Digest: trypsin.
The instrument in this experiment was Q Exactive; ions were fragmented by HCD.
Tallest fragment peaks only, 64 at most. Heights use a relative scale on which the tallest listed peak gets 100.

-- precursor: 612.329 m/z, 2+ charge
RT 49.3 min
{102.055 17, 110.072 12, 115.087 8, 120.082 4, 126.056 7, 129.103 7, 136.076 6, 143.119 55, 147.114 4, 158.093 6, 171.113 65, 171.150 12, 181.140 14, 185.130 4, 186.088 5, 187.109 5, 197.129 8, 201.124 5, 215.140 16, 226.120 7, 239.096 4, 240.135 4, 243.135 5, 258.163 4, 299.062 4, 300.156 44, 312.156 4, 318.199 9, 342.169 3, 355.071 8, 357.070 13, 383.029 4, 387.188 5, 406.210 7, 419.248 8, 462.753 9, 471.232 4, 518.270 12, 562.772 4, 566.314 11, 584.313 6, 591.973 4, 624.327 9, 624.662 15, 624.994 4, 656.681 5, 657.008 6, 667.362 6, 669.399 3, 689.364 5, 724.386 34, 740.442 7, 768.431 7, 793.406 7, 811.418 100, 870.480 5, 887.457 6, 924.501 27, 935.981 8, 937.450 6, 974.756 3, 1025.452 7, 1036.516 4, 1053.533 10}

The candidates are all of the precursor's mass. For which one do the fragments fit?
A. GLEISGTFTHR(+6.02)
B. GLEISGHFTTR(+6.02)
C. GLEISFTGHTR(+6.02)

Answer A: GLEISGTFTHR(+6.02).

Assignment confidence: 0.99
Identified fragments:
  102.055 immonium E
  110.072 immonium H
  120.082 immonium F
  143.119 a2+
  171.113 b2+
  181.140 y1+
  201.124 internal IS
  215.140 internal LE-CO
  243.135 internal LE
  300.156 b3+
  318.199 y2+
  387.188 internal EISG
  406.210 y7++
  419.248 y3+
  462.753 y8++
  518.270 y9-H2O++
  566.314 y4+
  667.362 y5+
  724.386 y6+
  793.406 y7-H2O+
  811.418 y7+
  924.501 y8+
  1036.516 y9-NH3+
  1053.533 y9+